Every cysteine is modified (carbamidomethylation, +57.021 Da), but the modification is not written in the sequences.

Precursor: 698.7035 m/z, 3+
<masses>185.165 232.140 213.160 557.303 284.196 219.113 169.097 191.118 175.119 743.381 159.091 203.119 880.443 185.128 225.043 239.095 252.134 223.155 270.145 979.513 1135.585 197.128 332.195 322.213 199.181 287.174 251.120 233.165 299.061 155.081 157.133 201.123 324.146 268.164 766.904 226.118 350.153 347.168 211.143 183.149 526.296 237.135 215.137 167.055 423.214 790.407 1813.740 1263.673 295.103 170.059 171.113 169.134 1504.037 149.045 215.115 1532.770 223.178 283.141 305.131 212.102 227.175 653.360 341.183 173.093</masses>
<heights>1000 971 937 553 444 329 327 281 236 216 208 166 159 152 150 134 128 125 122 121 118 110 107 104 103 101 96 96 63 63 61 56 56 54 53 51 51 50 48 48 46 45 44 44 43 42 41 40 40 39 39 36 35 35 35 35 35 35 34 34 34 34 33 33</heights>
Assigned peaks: 155.081 = internal-AT-H2O | 157.133 = internal-LA-CO | 159.091 = imm(W) | 169.097 = internal-PA | 173.093 = internal-AT | 175.119 = y1 | 183.149 = internal-PL-CO | 185.128 = internal-LA | 185.165 = a2 | 191.118 = internal-AF-CO | 211.143 = internal-PL | 213.160 = b2 | 215.115 = y2-NH3 | 219.113 = internal-AF | 232.140 = y2 | 237.135 = internal-VH | 252.134 = internal-PAT-H2O | 270.145 = internal-PAT | 284.196 = b3 | 324.146 = internal-HW | 332.195 = internal-LAF | 347.168 = y3 | 350.153 = internal-AFM | 423.214 = internal-VHW | 557.303 = y5 | 743.381 = y6 | 766.904 = y14 2+ | 880.443 = y7 | 979.513 = y8 | 1135.585 = y10 | 1263.673 = y11
Potential peptides:
1. VLAFMPATQGVVHWPLDGR [99%]
Formula: C97H148N26O24S; Bonds covered: 12 of 18; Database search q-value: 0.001; Protein: Methyltransferase domain-containing protein (EHO51_11680, A0A3G8M642); Residues: 63-81; Measured neutral mass: 2093.089 Da; Order not shown by the fragments: V1-L2, F4-M5, P6-T8, G10-V11, P15-L16

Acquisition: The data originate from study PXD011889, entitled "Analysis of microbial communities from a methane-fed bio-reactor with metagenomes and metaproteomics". Experimental condition: organism: bioreactor microbial community (Methylocystis, Pseudoxanthomonas, Meiothermus); treatment: methane with selenate as electron acceptor. Proteolysis: trypsin. The instrument was Q Exactive Plus, and the fragmentation method was HCD.